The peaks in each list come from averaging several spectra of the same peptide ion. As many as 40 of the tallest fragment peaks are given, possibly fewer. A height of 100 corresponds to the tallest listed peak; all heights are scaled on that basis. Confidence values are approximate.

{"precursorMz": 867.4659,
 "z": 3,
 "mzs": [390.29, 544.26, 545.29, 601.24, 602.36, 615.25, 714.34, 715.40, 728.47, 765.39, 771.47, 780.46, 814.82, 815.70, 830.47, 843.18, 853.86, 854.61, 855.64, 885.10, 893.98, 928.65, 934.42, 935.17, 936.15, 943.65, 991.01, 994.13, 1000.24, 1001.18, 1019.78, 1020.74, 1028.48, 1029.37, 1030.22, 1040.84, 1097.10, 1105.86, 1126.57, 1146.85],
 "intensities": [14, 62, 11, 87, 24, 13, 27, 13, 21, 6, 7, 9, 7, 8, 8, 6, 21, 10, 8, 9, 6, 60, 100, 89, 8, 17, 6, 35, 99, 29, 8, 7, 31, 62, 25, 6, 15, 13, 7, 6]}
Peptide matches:
1) [iTRAQ8plex]-TNVNPSEVGDIVVGTVLGPGSQ[Deamidated]R [uncertain]
2) [iTRAQ8plex]-TN[Deamidated]VNPSEVGDIVVGTVLGPGSQR [outside chance]
3) [iTRAQ8plex]-TNVN[Deamidated]PSEVGDIVVGTVLGPGSQR [outside chance]
Localization is not certain.
Species: Arabidopsis thaliana
Annotated peaks, assuming the first: 728.47 [y15^2], 934.42 [y19^2], 830.47 [b5], 765.39 [b12^2], 814.82 [b13^2], 893.98 [b15^2], 943.65 [b16^2], 1000.24 [b17^2], 1105.86 [b20^2], 885.10 [b15-18^2], 991.01 [b17-18^2], 1019.78 [b18-18^2], 1028.48 [b18^2 or b7-18]

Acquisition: Taxon: Arabidopsis thaliana. Acquired with CID fragmentation. Fragments were measured at unit resolution, so match them within 0.5 m/z.